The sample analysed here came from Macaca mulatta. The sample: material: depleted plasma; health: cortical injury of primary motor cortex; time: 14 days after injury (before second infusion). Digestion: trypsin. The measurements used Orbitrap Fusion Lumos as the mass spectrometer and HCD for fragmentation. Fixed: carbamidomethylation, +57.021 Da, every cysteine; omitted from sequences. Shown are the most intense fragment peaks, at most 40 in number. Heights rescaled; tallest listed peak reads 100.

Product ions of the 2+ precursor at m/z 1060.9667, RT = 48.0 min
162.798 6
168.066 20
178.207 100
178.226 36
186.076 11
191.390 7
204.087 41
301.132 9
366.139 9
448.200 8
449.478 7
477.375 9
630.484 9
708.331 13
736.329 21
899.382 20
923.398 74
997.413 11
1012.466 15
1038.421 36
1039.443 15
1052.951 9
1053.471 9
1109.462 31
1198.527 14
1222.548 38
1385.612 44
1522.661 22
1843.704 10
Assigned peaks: {"int(HY)": 301.132, "int(YFH)": 448.200, "a5": 708.331, "b5": 736.329, "b6": 899.382, "y8": 923.398, "b7": 1012.466, "y9": 1038.421, "y10": 1109.462, "b9": 1198.527, "y11": 1222.548, "y12": 1385.612, "y13": 1522.661}
Plausible peptides:
* KCYFHYLAN[Deamidated]GYNENNGR [0.90]
Precursor mass error: +0.9 ppm | Share of listed intensity explained: 53% | Bond coverage: 6 of 16 | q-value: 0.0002 | Order taken from the database: K1-F4, G10-R17